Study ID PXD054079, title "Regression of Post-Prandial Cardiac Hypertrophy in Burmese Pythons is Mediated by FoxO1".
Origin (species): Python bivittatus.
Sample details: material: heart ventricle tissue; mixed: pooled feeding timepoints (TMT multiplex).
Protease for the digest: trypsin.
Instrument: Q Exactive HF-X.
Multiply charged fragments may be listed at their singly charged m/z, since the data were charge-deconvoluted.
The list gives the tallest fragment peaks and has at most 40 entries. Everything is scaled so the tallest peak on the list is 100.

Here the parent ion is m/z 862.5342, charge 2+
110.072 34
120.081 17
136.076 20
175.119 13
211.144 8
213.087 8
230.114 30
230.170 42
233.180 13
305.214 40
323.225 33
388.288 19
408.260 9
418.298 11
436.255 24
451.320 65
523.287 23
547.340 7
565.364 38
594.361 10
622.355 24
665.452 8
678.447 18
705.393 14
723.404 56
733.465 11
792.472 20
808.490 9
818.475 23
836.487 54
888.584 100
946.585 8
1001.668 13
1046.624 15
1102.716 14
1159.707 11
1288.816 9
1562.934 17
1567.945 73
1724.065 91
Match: [TMTpro]-MSVTLPLINK[TMTpro] - very high
PTMs: a TMTpro tag on the N-terminus and a TMTpro tag on K10
Precursor error: -1.4 ppm
Cleavages seen: 8 of 9
From protein: GDH/6PGL endoplasmic bifunctional protein (H6PD, A0A9F2R9E2)
Location: 739-748
Taxon: Python bivittatus
Measured neutral mass: 1723.054 Da
Residues whose order the peaks leave open: P6-L7
Peak identities: 451.320 [y1], 565.364 [y2], 678.447 [y3], 888.584 [y5], 1001.668 [y6], 1102.716 [y7], 1288.816 [y9], 436.255 [b1], 523.287 [b2], 622.355 [b3], 723.404 [b4], 836.487 [b5], 1046.624 [b7], 1159.707 [b8], 705.393 [b4-H2O], 818.475 [b5-H2O], 408.260 [a1], 594.361 [a3], 808.490 [a5], 1724.065 [precursor], 211.144 [internal-LP], 305.214 [cleaved tag]